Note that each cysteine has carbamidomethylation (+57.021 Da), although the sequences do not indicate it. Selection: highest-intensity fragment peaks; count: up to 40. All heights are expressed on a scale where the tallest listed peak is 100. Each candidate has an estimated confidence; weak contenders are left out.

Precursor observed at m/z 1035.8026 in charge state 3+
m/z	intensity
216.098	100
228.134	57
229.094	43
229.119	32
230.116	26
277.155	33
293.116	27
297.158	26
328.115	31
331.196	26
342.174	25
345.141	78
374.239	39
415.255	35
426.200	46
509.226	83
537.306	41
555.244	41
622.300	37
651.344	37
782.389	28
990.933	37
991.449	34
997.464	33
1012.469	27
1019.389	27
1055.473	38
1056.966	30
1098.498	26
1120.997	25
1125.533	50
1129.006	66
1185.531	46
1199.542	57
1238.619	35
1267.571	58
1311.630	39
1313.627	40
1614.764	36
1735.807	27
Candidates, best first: {"EVSQEYLFENMNMDHIQTNMNYNIK": "99%"}
Calculated mass: 3104.3678 Da | Share of listed intensity explained: 42% | Backbone bonds with an ion: 12 of 24
What each peak is:
int(SQE)	345.14
y18^2	1129.01
y9	1125.53
y19^2	1185.53
b4-H2O	426.20
b5-H2O	555.24
y4	537.31
y3	374.24
y17^2	1055.47
b16^2	990.93
y5	651.34
y10	1238.62
y8	997.46
b2	229.12
y6	782.39
y14	1735.81

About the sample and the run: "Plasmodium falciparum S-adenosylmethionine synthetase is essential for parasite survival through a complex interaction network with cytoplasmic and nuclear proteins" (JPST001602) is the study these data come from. Conditions of this sample: organism: Plasmodium falciparum; strain: NF54; extract: streptavidin pull-down of biotinylated proteins; method: nanoLC-MS/MS Orbitrap Exploris 480 DDA positive mode. Enzyme: trypsin. Fragmentation was done with HCD.